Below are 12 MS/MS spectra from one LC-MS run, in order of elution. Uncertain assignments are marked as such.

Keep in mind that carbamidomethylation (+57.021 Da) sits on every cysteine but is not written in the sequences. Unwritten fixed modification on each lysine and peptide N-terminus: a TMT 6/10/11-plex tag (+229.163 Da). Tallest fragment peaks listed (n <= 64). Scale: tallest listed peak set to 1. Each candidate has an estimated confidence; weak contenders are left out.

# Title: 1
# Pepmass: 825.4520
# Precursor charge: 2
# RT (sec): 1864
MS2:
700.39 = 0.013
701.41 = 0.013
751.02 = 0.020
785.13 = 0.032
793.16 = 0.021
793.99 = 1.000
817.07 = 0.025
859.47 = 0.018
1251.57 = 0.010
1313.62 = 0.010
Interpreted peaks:
mz,ion
700.39,b6
Sequence: AVAGGDEQVAM[Oxidation]K (confidence 60%)

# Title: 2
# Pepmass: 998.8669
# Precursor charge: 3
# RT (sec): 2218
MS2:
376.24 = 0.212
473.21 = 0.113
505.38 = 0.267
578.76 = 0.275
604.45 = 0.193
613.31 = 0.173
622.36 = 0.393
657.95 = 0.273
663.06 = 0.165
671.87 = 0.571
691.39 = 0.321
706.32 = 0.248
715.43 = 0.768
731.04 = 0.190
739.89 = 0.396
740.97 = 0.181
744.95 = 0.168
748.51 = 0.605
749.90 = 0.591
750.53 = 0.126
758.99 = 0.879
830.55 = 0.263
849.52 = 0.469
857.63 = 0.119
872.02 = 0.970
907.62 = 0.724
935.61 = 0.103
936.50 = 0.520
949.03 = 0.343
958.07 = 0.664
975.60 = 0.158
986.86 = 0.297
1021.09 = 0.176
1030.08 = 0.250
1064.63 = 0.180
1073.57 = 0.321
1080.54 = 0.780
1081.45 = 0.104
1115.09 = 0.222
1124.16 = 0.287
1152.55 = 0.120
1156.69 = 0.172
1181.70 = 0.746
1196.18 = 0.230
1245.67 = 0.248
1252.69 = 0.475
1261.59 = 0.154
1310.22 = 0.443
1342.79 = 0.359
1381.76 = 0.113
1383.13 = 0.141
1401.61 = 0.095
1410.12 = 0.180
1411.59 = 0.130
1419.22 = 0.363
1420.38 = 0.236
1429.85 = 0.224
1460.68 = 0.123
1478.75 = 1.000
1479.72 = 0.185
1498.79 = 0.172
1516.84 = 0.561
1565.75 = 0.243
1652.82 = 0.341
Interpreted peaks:
mz,ion
376.24,y1 +K
505.38,y2 +E
604.45,y3 +V
691.39,y4 +S
748.51,y5 +G
849.52,y6 +T
936.50,y7 +S
1080.54,y9 +SG
1181.70,y10 +T
1252.69,y11 +A
1381.76,y12 +E
1478.75,y13 +P
739.89,y13++
1565.75,y14 +S
1652.82,y15 +S
1261.59,y21++
473.21,b2 +NE
830.55,b3 +K
1156.69,b6 +PTQ
578.76,b6++
622.36,b7++ +S
1342.79,b8 +V
671.87,b8++
1429.85,b9 +S
715.43,b9++
1516.84,b10 +S
758.99,b10++
872.02,b12++ +PE
907.62,b13++ +A
958.07,b14++ +T
1030.08,b16++ +SG
1073.57,b17++ +S
1124.16,b18++ +T
1152.55,b19++ +G
1196.18,b20++ +S
1245.67,b21++ +V
1310.22,b22++ +E
731.04,y13-H2O++
1498.79,b10-H2O
949.03,b14-H2O++
1021.09,b16-H2O++
1064.63,b17-H2O++
1115.09,b18-H2O++
1081.45,y9 isotope
1479.72,y13 isotope
Sequence: NEKPTQSVSSPEATSGSTGSVEK (confidence 99%)
Modified residues: only the fixed ones; Calculated monoisotopic mass: 2993.5762 Da

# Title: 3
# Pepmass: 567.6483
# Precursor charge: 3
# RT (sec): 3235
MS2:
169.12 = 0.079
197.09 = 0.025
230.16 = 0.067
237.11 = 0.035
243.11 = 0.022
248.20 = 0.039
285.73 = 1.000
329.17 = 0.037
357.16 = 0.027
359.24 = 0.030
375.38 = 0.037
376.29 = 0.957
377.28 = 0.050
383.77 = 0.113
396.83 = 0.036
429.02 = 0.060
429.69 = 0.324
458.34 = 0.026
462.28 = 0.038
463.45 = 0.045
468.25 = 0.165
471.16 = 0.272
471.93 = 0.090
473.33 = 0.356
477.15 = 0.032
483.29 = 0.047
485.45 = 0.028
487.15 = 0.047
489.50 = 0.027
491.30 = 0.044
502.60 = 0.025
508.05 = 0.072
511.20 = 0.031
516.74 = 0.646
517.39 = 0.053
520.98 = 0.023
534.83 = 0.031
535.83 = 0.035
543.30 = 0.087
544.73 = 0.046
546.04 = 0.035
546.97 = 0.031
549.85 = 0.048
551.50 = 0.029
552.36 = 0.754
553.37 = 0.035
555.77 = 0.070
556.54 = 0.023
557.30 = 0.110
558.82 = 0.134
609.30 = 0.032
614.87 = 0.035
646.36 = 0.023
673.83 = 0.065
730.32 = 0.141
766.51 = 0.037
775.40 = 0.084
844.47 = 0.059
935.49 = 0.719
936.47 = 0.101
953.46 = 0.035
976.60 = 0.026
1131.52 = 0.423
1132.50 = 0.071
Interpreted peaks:
mz,ion
376.29,y1 +K
473.33,y2 +P
285.73,y3++ +P
766.51,y5 +PV
383.77,y5++
329.17,b1 +V
458.34,b2 +E
775.40,b5 +TTD
935.49,b6 +C
468.25,b6++
516.74,b7++ +P
1131.52,b8 +V
614.87,b9++ +P
359.24,y1-NH3
552.36,y3-H2O
557.30,b8-H2O++
377.28,y1 isotope
936.47,b6 isotope
1132.50,b8 isotope
Sequence: VETTDCPVPPK (confidence 99%)
Modified residues: only the fixed ones; Calculated monoisotopic mass: 1699.9221 Da

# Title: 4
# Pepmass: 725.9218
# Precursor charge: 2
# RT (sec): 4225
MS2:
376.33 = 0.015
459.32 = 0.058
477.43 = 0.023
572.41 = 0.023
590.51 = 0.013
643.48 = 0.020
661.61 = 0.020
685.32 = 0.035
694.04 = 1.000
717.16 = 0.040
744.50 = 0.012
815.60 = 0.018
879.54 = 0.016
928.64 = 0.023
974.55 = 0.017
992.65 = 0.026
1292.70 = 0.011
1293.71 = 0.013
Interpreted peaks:
mz,ion
376.33,y1 +K
477.43,y2 +T
590.51,y3 +I
879.54,y6 +AM[Oxidation]A
992.65,y7 +I
459.32,b2 +ND
572.41,b3 +I
974.55,b7
717.16,precursor-H2O++
Sequence: NDIAM[Oxidation]AITK (confidence 90%)
Modified residues: oxidation on M5; Calculated monoisotopic mass: 1449.8267 Da

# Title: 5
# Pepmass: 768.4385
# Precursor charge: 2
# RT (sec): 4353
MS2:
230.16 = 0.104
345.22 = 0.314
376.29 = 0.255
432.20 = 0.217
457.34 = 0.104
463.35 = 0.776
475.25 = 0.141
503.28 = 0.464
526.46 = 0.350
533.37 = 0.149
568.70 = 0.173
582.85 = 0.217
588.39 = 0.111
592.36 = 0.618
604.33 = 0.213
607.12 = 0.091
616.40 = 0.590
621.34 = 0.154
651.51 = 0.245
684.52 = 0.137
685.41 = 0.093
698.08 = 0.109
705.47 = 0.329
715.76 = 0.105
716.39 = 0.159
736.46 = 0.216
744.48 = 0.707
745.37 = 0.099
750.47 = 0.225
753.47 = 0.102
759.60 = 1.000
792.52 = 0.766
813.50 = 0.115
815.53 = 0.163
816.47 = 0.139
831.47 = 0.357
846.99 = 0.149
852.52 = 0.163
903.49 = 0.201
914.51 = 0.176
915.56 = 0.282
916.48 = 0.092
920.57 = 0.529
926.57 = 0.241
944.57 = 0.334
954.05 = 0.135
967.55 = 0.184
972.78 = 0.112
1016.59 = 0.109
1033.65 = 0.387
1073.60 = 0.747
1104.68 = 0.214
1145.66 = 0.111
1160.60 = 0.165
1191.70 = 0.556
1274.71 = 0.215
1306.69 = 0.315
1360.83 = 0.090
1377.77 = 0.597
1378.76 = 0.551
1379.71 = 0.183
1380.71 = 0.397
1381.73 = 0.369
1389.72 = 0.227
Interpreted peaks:
mz,ion
376.29,y1 +K
463.35,y2 +S
592.36,y3 +E
705.47,y4 +I
792.52,y5 +S
920.57,y6 +Q
1033.65,y7 +L
1104.68,y8 +A
1191.70,y9 +S
345.22,b1 +D
432.20,b2 +S
503.28,b3 +A
616.40,b4 +L
744.48,b5 +Q
831.47,b6 +S
944.57,b7 +I
1073.60,b8 +E
1160.60,b9 +S
903.49,y6-NH3
1016.59,y7-NH3
813.50,b6-H2O
926.57,b7-H2O
475.25,a3
588.39,a4
759.60,precursor-H2O++
745.37,b5 isotope
Sequence: DSALQSIESK (confidence 99%)
Modified residues: only the fixed ones; Calculated monoisotopic mass: 1534.8608 Da

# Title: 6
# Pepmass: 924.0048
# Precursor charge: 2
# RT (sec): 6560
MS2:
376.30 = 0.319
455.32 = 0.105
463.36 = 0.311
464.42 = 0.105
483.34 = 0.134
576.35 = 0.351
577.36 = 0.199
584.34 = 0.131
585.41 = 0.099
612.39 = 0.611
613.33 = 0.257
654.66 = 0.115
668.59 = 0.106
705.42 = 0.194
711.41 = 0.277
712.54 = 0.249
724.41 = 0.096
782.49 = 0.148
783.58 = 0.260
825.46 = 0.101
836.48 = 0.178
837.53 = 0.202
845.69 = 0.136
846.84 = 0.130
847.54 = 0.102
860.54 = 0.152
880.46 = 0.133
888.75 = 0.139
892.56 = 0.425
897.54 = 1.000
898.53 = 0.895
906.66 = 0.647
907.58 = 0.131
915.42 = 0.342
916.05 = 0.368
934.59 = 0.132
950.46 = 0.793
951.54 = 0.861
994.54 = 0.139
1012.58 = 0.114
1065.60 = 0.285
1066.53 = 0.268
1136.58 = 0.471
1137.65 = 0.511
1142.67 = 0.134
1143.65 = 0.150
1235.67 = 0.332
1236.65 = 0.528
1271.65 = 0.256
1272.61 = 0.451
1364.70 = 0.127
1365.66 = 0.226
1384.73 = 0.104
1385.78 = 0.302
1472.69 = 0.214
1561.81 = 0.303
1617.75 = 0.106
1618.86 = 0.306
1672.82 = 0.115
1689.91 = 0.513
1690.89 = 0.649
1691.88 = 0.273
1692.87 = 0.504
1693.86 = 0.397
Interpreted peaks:
mz,ion
376.30,y1 +K
463.36,y2 +S
576.35,y3 +L
705.42,y4 +E
836.48,y5 +M
950.46,y6 +N
1065.60,y7 +D
1136.58,y8 +A
1235.67,y9 +V
1364.70,y10 +E
483.34,b3 +GPV
612.39,b4 +E
711.41,b5 +V
782.49,b6 +A
897.54,b7 +D
1142.67,b9 +NM
1271.65,b10 +E
1384.73,b11 +L
994.54,b8-NH3
455.32,a3
584.34,a4
915.42,precursor-H2O++
464.42,y2 isotope
613.33,b4 isotope
Sequence: GPVEVADNMELSK (confidence 99%)
Modified residues: only the fixed ones; Calculated monoisotopic mass: 1845.9912 Da

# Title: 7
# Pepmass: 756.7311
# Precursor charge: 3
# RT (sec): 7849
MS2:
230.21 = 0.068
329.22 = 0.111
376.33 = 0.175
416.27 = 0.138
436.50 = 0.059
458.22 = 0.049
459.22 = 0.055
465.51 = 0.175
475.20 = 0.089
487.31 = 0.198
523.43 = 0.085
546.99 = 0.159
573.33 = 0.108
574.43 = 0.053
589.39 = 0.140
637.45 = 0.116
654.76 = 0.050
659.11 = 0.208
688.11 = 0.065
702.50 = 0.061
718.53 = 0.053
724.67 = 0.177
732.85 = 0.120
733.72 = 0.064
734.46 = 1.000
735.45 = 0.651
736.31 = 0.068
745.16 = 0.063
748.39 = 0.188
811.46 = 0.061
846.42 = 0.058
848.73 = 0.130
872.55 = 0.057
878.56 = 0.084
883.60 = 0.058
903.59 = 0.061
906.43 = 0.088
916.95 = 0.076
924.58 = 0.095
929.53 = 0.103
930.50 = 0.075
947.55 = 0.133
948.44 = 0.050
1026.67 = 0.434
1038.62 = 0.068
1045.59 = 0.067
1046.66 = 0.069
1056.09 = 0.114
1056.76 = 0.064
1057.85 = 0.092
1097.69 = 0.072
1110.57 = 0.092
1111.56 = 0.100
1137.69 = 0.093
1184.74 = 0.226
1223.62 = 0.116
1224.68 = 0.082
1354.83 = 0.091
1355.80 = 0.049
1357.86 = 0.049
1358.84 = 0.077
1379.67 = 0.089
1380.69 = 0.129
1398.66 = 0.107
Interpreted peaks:
mz,ion
376.33,y1 +K
637.45,y3 +NF
734.46,y4 +P
436.50,y5++ +H
1045.59,y7 +SS
475.20,y10+++ +TYI
848.73,y12++ +CI
906.43,y13++ +D
458.22,b2 +LD
573.33,b3 +D
846.42,b5 +CI
947.55,b6 +T
1110.57,b7 +Y
1223.62,b8 +I
929.53,b6-H2O
546.99,b7-H2O++
1379.67,b10-H2O
523.43,y2 or y7++
574.43,b3 isotope
930.50,b6-H2O isotope
948.44,b6 isotope
1224.68,b8 isotope
Sequence: LDDCITYISSHPNFK (confidence 99%)
Modified residues: only the fixed ones; Calculated monoisotopic mass: 2267.1662 Da

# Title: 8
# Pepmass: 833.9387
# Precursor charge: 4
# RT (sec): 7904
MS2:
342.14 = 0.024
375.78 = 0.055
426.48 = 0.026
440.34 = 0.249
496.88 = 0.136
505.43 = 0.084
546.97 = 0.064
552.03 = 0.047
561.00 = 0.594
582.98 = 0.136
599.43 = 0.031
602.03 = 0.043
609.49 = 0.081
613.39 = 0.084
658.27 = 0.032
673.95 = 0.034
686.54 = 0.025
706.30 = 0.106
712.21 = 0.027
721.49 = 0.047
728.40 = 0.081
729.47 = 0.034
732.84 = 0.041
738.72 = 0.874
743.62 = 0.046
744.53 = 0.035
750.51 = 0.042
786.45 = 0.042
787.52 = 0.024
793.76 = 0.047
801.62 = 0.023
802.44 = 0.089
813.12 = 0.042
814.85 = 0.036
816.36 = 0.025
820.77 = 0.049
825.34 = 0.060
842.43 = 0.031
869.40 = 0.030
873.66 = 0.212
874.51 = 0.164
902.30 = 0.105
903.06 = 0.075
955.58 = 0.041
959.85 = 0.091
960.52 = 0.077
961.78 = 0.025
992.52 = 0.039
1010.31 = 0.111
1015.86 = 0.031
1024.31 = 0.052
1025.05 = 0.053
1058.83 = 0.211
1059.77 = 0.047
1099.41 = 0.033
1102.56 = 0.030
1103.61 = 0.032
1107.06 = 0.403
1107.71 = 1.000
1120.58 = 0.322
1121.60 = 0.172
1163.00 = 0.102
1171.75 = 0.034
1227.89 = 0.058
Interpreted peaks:
mz,ion
728.40,y6
842.43,y7 +N
955.58,y8 +L
961.78,y18++
1010.31,y19++ +P
1058.83,y20++ +P
1107.06,y21++ +P
738.72,y21+++
1227.89,y23++ +LQ
613.39,b4
750.51,b5 +H
440.34,b6++ +E
992.52,b7 +L
496.88,b7++
1120.58,b8 +Q
561.00,b8++
609.49,b9++ +P
1103.61,b8-NH3
706.30,y20+++ or b11++
729.47,y6 isotope
1121.60,b8 isotope
Sequence: GPTQHELQPPPGGPGTLSLHFLNPQEAQR (confidence 90%)
Modified residues: only the fixed ones; Calculated monoisotopic mass: 3331.7265 Da

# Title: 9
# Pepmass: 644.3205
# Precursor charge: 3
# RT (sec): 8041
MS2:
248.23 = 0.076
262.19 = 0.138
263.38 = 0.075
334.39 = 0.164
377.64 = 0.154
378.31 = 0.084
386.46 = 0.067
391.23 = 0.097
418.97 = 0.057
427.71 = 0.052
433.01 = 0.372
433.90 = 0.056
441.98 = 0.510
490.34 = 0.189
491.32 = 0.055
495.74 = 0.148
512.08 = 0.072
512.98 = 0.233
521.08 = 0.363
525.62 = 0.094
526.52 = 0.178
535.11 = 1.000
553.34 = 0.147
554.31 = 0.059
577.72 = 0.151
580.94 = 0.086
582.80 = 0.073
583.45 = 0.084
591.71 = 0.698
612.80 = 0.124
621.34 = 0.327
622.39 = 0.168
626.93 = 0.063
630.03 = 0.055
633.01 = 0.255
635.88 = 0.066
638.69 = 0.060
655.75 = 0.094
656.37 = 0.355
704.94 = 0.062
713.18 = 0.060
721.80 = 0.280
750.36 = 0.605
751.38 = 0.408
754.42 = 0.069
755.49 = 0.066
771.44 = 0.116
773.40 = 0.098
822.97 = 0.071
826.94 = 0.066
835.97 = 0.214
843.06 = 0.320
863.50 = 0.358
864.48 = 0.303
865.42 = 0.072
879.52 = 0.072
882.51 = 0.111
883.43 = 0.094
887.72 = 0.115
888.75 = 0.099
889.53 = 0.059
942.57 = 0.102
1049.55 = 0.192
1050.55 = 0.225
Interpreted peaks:
mz,ion
262.19,y2 +SR
391.23,y3 +E
490.34,y4 +V
621.34,y5 +M
750.36,y6 +E
863.50,y7 +L
1049.55,y8 +W
633.01,y10++ +SQ
553.34,b2 +WH
334.39,b3++ +N
754.42,b4 +S
377.64,b4++
882.51,b5 +Q
441.98,b5++
535.11,b6++ +W
591.71,b7++ +L
655.75,b8++ +E
721.80,b9++ +M
1050.55,b6-H2O
491.32,y4 isotope
554.31,b2 isotope
622.39,y5 isotope
Sequence: WHNSQWLEMVESR (confidence 99%)
Modified residues: only the fixed ones; Calculated monoisotopic mass: 1929.9359 Da

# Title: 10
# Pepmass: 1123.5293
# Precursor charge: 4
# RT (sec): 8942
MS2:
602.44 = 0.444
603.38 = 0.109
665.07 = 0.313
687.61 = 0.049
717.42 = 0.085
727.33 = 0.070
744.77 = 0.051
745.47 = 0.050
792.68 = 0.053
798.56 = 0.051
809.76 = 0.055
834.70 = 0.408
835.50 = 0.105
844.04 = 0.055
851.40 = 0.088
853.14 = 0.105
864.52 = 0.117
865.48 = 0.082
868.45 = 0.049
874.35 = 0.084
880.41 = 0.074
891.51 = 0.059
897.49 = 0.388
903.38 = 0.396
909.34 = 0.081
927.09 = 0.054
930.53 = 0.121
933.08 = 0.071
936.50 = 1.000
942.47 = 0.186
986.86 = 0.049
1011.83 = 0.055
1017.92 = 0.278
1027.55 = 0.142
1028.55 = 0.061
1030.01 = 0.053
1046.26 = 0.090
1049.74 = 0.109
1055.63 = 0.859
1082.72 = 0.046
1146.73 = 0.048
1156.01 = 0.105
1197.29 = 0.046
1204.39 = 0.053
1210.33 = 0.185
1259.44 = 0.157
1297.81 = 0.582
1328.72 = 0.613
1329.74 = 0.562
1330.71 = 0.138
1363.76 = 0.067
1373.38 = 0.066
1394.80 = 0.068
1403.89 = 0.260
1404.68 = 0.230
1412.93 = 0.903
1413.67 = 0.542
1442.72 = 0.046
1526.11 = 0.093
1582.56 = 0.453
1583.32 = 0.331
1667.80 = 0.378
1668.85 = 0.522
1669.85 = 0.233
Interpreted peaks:
mz,ion
602.44,y3 +PEK
717.42,y4 +D
864.52,y5 +F
1027.55,y6 +Y
1328.72,y9 +PGF
665.07,y9++
1667.80,y12 +PEL
834.70,y12++
687.61,b12++
744.77,b13++ +D
853.14,b15++ +ES
1082.72,b20++
1197.29,b23++ +GTA
798.56,b23+++
851.40,b25+++ +GT
909.34,b27+++ +SS
1412.93,b28++ +V
942.47,b28+++
1526.11,b30++ +PE
1017.92,b30+++
1582.56,b31++ +L
1210.33,b35+++
1403.89,b28-H2O++
603.38,y3 isotope
865.48,y5 isotope
1028.55,y6 isotope
1329.74,y9 isotope
Sequence: AAQPAHDSGHGDDESPSTSSGTAGTSSVPELPGFYFDPEK (confidence 90%)
Modified residues: only the fixed ones; Calculated monoisotopic mass: 4490.0828 Da

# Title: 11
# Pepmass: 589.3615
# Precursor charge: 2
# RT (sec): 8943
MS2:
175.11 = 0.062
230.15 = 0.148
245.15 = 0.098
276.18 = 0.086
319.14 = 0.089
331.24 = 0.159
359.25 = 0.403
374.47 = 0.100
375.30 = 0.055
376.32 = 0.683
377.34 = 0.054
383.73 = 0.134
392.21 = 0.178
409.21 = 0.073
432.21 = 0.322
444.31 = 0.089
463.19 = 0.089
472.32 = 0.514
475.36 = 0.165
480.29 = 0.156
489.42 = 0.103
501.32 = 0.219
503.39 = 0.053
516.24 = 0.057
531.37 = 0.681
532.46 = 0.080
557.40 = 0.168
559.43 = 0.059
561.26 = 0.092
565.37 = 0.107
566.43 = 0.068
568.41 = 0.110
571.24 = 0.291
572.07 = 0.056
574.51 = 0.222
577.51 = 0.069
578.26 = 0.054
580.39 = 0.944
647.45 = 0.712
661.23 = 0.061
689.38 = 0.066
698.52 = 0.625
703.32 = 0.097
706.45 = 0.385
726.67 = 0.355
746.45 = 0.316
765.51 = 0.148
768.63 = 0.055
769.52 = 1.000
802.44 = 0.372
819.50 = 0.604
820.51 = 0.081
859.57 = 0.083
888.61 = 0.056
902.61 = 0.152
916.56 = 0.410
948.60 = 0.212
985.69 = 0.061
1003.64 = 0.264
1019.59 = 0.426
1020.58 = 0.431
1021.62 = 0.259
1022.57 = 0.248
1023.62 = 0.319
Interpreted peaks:
mz,ion
175.11,y1 +R
409.21,y3 +FS
480.29,y4 +A
706.45,y6 +LL
819.50,y7 +I
359.25,b1 +E
472.32,b2 +I
698.52,b4 +LL
769.52,b5 +A
916.56,b6 +F
1003.64,b7 +S
245.15,y2-NH3
392.21,y3-NH3
689.38,y6-NH3
568.41,b3-NH3
985.69,b7-H2O
331.24,a1
444.31,a2
557.40,a3
888.61,a6
580.39,precursor-H2O++
820.51,y7 isotope
Sequence: EILLAFSR (confidence 99%)
Modified residues: only the fixed ones; Calculated monoisotopic mass: 1176.7069 Da

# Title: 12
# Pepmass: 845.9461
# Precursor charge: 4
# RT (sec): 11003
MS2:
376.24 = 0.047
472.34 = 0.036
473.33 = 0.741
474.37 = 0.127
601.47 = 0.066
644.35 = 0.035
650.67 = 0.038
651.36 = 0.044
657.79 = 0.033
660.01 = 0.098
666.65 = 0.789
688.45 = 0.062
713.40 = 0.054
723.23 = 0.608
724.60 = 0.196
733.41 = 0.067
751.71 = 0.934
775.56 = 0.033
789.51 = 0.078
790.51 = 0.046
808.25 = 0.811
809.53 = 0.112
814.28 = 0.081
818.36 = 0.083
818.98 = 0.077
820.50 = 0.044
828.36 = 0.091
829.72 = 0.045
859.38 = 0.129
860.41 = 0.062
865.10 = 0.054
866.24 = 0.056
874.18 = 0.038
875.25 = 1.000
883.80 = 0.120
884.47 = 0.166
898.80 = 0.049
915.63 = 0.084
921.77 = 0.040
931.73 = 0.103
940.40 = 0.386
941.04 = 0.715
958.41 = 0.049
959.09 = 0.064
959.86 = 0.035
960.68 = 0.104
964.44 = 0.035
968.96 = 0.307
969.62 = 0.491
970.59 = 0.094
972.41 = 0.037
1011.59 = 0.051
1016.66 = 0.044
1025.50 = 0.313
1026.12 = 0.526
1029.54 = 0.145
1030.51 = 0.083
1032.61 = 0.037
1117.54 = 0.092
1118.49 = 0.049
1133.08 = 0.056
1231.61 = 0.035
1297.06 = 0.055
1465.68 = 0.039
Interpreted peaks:
mz,ion
376.24,y1 +K
473.33,y2 +P
601.47,y3 +Q
688.45,y4 +S
789.51,y5 +T
666.65,y11++
723.23,y12++ +L
751.71,y13++ +G
808.25,y14++ +I
775.56,b6
1231.61,b11
660.01,b12++ +S
1465.68,b13 +F
883.80,b16++ +STL
940.40,b17++ +I
968.96,b18++ +G
1025.50,b19++ +L
1029.54,y8-NH3
818.36,b15-H2O++
875.25,b16-H2O++
931.73,b17-H2O++
1016.66,b19-H2O++
1117.54,b10 or b21++
474.37,y2 isotope
790.51,y5 isotope
1030.51,y8-NH3 isotope
Sequence: GESGSQEGGVNSFSTLIGLPSTSAVTSQPK (confidence 90%)
Modified residues: only the fixed ones; Calculated monoisotopic mass: 3379.7513 Da

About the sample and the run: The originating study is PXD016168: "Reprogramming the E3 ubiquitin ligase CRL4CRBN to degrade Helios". The sample was prepared from Homo sapiens. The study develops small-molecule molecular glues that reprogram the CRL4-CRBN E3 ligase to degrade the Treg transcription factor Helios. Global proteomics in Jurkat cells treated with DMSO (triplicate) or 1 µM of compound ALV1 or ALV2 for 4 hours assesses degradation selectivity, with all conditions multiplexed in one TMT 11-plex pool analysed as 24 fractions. The sample: run type: fraction series; strain: Jurkat; material: cells; health: T-cell acute lymphoblastic leukemia cell line; time: 4 hours; tmt channels: vehicle (DMSO) x3, ALV1 1 µM, ALV2 1 µM; fraction: 7. The proteins had been digested by trypsin. Which instrument and fragmentation? Orbitrap Fusion Lumos and CID. Low-resolution MS/MS; allow 0.5 m/z on fragment masses.